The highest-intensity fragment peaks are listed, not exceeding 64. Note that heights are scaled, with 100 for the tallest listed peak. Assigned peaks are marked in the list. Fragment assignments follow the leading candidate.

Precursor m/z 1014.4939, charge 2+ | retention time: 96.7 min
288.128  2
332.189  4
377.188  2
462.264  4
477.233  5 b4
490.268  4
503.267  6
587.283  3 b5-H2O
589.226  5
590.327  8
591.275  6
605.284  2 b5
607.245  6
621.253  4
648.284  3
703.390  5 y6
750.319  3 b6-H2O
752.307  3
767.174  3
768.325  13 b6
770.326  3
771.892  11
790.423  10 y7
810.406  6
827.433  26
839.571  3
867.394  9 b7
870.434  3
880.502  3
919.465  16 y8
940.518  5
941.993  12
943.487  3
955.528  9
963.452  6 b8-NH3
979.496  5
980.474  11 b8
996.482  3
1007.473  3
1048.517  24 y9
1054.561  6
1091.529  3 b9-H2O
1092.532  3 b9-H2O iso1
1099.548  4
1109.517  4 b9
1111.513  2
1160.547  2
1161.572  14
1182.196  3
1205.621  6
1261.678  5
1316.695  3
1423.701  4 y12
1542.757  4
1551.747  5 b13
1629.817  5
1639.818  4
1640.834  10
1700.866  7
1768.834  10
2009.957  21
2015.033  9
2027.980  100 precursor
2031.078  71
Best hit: FLESQM(diox)VIEESILQSDK
Confidence: 90%
Modified residues: dioxidation on M6; Molecular formula: C87H142N20O33S; Matched intensity: 40%; Source protein: Guanylate-binding protein 6 (GBP6, Q6ZN66); Protein positions: 463-479; Protein's organism: Homo sapiens; Observed mass: 2026.973 Da; Residues whose order the peaks leave open: F1-S4, Q14-K17

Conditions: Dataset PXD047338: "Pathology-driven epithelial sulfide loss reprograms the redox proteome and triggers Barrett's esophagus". Material from Homo sapiens was analysed. The proteins had been digested by trypsin. Instrument = timsTOF Pro 2.